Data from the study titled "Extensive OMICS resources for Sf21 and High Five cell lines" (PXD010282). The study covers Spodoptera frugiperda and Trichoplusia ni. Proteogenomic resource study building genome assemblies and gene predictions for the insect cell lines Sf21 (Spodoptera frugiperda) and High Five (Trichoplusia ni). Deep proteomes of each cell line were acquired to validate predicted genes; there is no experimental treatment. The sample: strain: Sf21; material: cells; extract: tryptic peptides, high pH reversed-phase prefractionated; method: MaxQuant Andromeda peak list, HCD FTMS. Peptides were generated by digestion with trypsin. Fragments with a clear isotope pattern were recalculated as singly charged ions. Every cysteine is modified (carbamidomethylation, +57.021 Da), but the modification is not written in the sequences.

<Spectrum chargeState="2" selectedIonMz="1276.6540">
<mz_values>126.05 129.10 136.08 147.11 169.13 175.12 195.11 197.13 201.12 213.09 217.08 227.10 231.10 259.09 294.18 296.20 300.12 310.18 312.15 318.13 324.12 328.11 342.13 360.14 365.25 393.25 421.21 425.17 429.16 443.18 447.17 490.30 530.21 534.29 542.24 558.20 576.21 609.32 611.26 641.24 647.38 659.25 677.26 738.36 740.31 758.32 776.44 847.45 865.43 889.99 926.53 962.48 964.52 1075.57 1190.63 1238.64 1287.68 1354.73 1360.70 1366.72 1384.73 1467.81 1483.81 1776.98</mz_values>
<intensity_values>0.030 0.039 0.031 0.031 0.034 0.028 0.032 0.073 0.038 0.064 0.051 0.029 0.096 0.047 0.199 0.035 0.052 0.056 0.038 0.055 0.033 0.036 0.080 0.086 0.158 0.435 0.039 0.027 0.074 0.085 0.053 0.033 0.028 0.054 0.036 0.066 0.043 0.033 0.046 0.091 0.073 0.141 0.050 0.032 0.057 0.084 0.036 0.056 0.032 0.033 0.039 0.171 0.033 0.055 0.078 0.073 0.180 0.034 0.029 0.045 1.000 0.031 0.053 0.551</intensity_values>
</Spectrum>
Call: TDTEETVPPVVPPPEIIEADLYK
Est. probability: 99%
PTMs: none; Molecular formula: C116H182N24O40; Calculated mass: 2551.2945 Da; Explained intensity: 77%; Backbone bonds with an ion: 14 of 22; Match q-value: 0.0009; Source protein: SFRICE_009986 (SFRICE_009986, A0A2H1VMW6); Neutral mass: 2551.293 Da; Residues the ladder does not order: T1-D2, P8-V10, P14-I17, A19-L21
Fragment assignments:
- 129.10: y1-H2O
- 136.08: Y immonium
- 147.11: y1
- 169.13: VP-CO internal
- 195.11: PP internal
- 197.13: VP internal
- 201.12: TV internal
- 213.09: TE-H2O internal
- 217.08: b2
- 227.10: PE internal
- 231.10: TE internal
- 259.09: EE internal
- 294.18: VPP internal
- 296.20: PVV internal
- 300.12: b3-H2O
- 310.18: y2
- 318.13: b3
- 342.13: TEE-H2O internal
- 360.14: TEE internal
- 393.25: VPPV internal
- 421.21: PPPE internal
- 429.16: b4-H2O
- 447.17: b4
- 490.30: PPVVP internal
- 534.29: PPPEI internal
- 558.20: b5-H2O
- 576.21: b5
- 609.32: y5
- 647.38: PPPEII internal
- 659.25: b6-H2O
- 677.26: b6
- 738.36: y6
- 758.32: b7-H2O
- 1075.57: y9-H2O
- 1190.63: y10
- 1287.68: y11
- 1366.72: y12-H2O
- 1384.73: y12
- 1483.81: y13
- 1776.98: y16